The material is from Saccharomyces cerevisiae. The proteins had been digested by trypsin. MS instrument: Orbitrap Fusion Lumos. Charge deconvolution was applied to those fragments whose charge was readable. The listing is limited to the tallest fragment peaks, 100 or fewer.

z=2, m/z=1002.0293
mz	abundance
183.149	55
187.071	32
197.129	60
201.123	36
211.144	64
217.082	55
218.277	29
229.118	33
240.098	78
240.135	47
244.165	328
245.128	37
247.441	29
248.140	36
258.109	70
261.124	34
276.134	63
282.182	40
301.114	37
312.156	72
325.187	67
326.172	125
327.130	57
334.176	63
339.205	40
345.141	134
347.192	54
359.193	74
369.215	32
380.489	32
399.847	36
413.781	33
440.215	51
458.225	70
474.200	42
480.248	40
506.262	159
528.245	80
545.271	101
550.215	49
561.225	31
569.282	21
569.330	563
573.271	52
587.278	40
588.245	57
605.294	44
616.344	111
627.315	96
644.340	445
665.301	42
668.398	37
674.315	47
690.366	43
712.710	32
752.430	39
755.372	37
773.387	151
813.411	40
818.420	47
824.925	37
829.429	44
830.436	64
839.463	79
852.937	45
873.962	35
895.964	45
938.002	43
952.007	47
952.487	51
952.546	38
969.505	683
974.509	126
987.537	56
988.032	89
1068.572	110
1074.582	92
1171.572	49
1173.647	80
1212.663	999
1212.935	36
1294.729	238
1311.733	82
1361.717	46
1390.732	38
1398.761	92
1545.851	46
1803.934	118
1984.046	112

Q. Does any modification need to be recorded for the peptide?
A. None.

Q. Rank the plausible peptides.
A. LSEQFSVPYLGNVPIDPK, probability 0.99

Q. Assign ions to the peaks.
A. 201.123 b2, 244.165 y2, 312.156 b3-H2O, 326.172 int(PID), 327.130 int(SEQ-H2O), 334.176 int(FSV), 345.141 int(SEQ), 359.193 y3, 440.215 b4-H2O, 458.225 b4, 545.271 int(PYLGN), 569.330 y5, 587.278 b5-H2O, 605.294 b5, 644.340 int(PYLGNV), 668.398 y6, 674.315 b6-H2O, 773.387 b7-H2O, 839.463 y8, 952.546 y9, 1212.663 y11, 1311.733 y12, 1398.761 y13

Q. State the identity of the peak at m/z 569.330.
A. m/z 569.330 is y5: the last 5 residues (PIDPK), charge 1+.

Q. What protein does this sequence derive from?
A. Cytosolic Fe-S cluster assembly factor CFD1 (CFD1, P40558), residues 219 to 236.